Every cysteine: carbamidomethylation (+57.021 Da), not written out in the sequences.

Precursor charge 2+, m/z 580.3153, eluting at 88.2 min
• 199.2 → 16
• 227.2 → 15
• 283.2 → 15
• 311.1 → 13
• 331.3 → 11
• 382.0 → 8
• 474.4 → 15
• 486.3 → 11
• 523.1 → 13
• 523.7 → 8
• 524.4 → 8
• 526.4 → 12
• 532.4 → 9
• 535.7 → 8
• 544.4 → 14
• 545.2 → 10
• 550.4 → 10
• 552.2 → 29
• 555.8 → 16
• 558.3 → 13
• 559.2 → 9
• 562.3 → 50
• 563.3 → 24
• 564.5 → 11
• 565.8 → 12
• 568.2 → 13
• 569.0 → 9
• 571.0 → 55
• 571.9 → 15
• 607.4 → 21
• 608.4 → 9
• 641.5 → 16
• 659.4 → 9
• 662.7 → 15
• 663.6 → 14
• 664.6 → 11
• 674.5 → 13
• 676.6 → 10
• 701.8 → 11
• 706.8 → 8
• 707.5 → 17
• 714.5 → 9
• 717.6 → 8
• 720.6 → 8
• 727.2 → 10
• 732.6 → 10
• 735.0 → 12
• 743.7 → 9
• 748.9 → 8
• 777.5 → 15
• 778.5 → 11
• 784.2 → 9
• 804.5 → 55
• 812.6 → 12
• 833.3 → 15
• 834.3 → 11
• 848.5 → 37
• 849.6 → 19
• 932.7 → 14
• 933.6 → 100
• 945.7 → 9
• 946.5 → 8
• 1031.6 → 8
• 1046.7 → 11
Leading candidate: ILEYDEVLR(+10)
Match probability: 0.99
PTMs: a heavy SILAC label on R9 | Monoisotopic mass: 1158.6160 Da | Precursor mass error: +0.0 ppm | Bonds covered: 5 of 8 | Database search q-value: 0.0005 | Protein match: Protein translocase subunit SecA 1 (secA1, A6QF62) | Residues: 602-610 | Organism: Staphylococcus aureus | Order not fixed by the main ion series: E6-R9
Interpreted peaks: 199.2 -> a2; 227.2 -> b2; 523.7 -> y8²⁺; 526.4 -> y4; 571.0 -> precursor-H2O²⁺; 641.5 -> y5; 804.5 -> y6; 933.6 -> y7; 1046.7 -> y8

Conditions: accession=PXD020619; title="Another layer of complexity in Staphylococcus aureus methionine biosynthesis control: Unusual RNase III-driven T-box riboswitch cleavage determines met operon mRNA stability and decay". Sampled organism(s): Staphylococcus aureus subsp. aureus str. Newman. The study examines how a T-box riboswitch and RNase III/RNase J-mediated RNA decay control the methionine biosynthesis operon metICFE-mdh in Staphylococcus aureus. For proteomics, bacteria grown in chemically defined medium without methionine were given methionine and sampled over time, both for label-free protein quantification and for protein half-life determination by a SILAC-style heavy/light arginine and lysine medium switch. The protein sample was treated with trypsin for digestion. Acquired with CID fragmentation. Fragment tolerance: 0.5 m/z.